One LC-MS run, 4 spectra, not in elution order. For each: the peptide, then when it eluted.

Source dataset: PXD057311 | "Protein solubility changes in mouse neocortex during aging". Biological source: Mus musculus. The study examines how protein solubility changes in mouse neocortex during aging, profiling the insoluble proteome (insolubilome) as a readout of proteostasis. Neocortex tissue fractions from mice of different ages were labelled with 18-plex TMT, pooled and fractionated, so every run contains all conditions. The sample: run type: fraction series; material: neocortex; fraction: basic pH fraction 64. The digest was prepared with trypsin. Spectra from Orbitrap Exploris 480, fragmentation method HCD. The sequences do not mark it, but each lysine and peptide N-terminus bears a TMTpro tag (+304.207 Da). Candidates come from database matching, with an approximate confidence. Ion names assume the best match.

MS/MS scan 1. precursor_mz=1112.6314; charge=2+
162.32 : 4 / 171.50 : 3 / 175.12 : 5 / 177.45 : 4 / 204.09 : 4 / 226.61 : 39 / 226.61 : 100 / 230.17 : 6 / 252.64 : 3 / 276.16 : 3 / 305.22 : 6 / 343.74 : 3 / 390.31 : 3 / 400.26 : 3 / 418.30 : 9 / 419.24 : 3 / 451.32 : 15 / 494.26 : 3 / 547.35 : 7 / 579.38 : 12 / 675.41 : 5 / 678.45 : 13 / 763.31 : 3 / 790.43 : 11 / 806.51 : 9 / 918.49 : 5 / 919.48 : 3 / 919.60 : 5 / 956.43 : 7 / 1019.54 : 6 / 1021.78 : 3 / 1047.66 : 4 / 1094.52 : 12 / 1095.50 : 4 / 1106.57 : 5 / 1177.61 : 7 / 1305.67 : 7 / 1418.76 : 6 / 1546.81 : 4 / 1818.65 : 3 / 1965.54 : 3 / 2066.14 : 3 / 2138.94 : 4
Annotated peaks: {"whole tag": 305.22, "a1": 390.31, "b1": 418.30, "y1": 451.32, "b2": 547.35, "y2": 579.38, "b3": 675.41, "y3": 678.45, "b4": 790.43, "y4": 806.51, "b5": 918.49, "y5": 919.60, "b6": 1019.54, "y6": 1047.66, "b7": 1106.57, "b8": 1177.61, "b9": 1305.67, "b10": 1418.76, "b11": 1546.81}
Candidates: {"LEQDQTSAQLQVQK": 0.99}
Recorded at 80.7 min

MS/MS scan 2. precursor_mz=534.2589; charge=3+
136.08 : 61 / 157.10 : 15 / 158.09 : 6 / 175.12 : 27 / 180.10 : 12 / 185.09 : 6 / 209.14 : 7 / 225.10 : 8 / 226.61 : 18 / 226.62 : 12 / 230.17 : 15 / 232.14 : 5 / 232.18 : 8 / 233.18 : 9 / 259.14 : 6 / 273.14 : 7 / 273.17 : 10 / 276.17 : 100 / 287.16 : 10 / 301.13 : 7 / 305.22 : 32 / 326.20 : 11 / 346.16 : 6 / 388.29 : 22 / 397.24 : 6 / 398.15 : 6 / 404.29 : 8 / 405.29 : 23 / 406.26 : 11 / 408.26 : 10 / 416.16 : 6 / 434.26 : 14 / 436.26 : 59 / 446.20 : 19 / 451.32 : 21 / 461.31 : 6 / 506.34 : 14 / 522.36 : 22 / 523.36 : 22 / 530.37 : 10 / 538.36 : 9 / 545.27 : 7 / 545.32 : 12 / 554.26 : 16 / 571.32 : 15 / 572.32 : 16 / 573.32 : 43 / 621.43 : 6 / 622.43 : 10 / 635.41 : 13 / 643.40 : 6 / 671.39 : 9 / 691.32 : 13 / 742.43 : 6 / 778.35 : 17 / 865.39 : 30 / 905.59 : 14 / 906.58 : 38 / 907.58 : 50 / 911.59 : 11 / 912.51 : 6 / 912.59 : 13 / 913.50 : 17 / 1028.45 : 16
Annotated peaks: {"Imm-Y": 136.08, "y1-NH3": 158.09, "y1": 175.12, "int. SH": 225.10, "y2-NH3": 259.14, "int. HY-CO": 273.14, "y2": 276.17, "b2²⁺": 287.16, "int. HY": 301.13, "whole tag": 305.22, "y5²⁺": 346.16, "a1": 408.26, "int. HYD": 416.16, "b1": 436.26, "a2": 545.32, "y4": 554.26, "b2": 573.32, "y5": 691.32, "y6": 778.35, "y7": 865.39, "y8": 1028.45}
Candidates: {"MHYSSHYDTR": 0.99}
Recorded at 14.5 min

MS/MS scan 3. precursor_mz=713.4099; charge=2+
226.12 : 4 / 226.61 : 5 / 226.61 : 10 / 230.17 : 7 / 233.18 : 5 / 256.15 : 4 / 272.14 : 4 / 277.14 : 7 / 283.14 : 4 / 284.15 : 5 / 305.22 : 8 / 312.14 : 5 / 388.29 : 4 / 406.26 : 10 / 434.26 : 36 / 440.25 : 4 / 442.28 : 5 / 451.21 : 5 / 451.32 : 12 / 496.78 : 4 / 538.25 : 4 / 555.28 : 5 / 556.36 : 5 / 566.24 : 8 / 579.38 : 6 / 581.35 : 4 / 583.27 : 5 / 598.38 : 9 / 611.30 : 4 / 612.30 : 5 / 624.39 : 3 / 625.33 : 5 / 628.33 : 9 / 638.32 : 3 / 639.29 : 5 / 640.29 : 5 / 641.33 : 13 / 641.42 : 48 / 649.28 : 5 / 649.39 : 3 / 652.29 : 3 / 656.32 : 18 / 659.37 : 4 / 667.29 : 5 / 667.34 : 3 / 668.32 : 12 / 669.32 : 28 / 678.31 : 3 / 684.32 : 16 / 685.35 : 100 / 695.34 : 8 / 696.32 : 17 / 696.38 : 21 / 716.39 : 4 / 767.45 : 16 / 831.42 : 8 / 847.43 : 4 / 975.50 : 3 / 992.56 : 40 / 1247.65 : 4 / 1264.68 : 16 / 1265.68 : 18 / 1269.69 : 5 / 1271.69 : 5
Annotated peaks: {"int. PQG": 283.14, "whole tag": 305.22, "a1": 406.26, "b1": 434.26, "y1": 451.32, "y6²⁺": 496.78, "y2": 579.38, "b3": 659.37, "b4": 716.39, "y4": 767.45, "b5": 847.43, "b6": 975.50, "y6": 992.56}
Candidates: {"EPQGMQK": 0.98}
Recorded at 36.6 min

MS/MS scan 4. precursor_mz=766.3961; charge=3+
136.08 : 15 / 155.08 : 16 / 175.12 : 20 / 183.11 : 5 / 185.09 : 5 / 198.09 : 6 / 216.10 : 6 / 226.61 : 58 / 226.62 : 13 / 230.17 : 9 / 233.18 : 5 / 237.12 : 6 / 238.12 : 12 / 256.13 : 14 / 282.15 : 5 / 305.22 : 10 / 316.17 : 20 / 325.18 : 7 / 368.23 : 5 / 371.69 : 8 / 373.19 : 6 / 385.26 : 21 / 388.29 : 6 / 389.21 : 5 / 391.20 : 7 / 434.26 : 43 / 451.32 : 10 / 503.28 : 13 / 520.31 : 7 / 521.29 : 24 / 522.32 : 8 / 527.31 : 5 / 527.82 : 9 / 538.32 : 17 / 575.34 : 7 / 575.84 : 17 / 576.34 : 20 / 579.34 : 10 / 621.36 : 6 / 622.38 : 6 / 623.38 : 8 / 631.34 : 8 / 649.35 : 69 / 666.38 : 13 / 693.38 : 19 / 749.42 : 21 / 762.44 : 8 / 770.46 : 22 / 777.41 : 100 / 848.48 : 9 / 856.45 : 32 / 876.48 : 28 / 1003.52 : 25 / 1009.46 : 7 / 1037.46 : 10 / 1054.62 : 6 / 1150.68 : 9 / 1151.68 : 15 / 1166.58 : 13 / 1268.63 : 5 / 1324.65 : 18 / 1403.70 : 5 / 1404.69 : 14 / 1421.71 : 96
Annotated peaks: {"Imm-Y": 136.08, "int. PG": 155.08, "y1": 175.12, "int. SQ-H2O": 198.09, "int. SQ": 216.10, "int. PGT-H2O": 238.12, "int. PGT": 256.13, "whole tag": 305.22, "y3-NH3": 368.23, "y3": 385.26, "b1": 434.26, "b2-H2O": 503.28, "b2": 521.29, "y4": 522.32, "y5": 579.34, "a3": 621.36, "b3-H2O": 631.34, "b3": 649.35, "y6": 693.38, "a4": 749.42, "b4": 777.41, "a5": 848.48, "y7": 856.45, "b5": 876.48, "y8": 1003.52, "y9": 1166.58, "y11": 1324.65, "y12-H2O": 1403.70, "y12-NH3": 1404.69, "y12": 1421.71}
Candidates: {"ESQQVPGTYFYNGHPIR": 0.99}
Recorded at 71.2 min